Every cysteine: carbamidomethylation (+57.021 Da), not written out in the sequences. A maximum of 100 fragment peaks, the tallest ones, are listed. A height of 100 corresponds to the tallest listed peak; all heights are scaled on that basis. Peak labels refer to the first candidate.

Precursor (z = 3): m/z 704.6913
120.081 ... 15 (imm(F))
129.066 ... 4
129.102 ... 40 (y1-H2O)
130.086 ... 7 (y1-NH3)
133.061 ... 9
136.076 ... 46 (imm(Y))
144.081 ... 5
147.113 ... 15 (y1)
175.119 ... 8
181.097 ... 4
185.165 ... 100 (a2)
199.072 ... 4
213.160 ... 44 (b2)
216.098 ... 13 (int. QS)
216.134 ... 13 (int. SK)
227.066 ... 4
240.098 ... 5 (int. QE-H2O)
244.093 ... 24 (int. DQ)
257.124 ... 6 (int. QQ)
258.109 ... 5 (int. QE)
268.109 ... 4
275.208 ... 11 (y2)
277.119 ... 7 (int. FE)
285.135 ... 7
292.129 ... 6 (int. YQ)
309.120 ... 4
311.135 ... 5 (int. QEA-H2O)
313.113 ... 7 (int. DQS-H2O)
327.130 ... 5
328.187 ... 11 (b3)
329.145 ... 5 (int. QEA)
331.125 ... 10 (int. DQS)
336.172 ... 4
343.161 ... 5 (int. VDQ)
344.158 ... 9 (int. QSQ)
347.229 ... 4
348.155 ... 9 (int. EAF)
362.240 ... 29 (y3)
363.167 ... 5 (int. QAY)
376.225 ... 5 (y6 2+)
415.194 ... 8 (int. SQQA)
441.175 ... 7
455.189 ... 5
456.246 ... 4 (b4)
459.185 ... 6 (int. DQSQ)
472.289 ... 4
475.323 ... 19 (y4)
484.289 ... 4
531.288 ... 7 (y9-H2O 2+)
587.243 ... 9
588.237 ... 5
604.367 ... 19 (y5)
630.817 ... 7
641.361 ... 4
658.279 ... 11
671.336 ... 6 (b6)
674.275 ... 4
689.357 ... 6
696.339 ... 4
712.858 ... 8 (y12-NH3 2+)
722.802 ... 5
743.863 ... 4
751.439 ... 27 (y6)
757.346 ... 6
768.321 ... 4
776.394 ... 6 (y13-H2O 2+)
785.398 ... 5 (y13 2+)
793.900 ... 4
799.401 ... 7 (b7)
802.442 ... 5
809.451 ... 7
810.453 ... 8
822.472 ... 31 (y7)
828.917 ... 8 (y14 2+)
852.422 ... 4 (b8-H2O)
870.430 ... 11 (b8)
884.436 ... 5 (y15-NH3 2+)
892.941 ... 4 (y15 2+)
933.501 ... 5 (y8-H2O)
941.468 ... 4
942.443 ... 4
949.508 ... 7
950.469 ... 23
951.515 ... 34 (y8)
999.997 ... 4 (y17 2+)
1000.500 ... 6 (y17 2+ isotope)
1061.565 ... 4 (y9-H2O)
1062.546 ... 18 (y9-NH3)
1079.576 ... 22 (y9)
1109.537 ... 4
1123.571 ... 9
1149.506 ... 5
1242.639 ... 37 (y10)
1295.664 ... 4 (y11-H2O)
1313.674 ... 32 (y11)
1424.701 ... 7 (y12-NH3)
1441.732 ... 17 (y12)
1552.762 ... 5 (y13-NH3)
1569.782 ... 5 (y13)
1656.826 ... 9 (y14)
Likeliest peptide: IVDQSQQAYQEAFEISKK [0.99]
Molecular formula: C93H146N24O32 | Calculated mass: 2111.0535 Da | Error: -0.7 ppm | Protein match: 14-3-3 protein zeta/delta (YWHAZ, P63104)

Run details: The sample analysed here came from Homo sapiens. The sample: clinical group: histologically normal; time: fetal; material: gut; extract: basic reversed-phase peptide fractionation; method: basic reversed-phase fractionation, LTQ Orbitrap Elite; fraction: 09. Fragmentation technique: HCD.